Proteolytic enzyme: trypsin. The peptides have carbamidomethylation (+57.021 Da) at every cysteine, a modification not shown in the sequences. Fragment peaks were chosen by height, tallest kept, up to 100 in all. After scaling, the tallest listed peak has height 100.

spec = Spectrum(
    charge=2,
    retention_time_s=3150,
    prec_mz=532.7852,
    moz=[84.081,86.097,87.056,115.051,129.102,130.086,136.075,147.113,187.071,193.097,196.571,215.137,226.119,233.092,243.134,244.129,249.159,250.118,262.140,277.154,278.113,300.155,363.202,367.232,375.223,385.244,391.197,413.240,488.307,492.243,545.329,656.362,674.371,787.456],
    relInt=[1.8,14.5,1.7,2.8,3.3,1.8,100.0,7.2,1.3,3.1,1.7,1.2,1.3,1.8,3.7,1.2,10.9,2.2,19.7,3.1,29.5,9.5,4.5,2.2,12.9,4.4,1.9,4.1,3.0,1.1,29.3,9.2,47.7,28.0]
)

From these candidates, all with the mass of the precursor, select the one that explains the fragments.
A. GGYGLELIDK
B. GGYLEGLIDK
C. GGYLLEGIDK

B (GGYLEGLIDK). In terms of matched b and y ions, the counts are 7 for A, 10 for B and 8 for C.

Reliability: 99%
Marked peaks: imm K-NH3 at 84.081; imm L/I at 86.097; a2 at 87.056; b2 at 115.051; y1-H2O at 129.102; y1-NH3 at 130.086; imm Y at 136.075; y1 at 147.113; internal-EG at 187.071; internal-LE-CO at 215.137; internal-LE at 243.134; y2-H2O at 244.129; internal-YL-CO at 249.159; a3 at 250.118; y2 at 262.140; internal-YL at 277.154; b3 at 278.113; internal-LEG at 300.155; a4 at 363.202; y3 at 375.223; b4 at 391.197; internal-LEGL at 413.240; y4 at 488.307; y5 at 545.329; y6-H2O at 656.362; y6 at 674.371; y7 at 787.456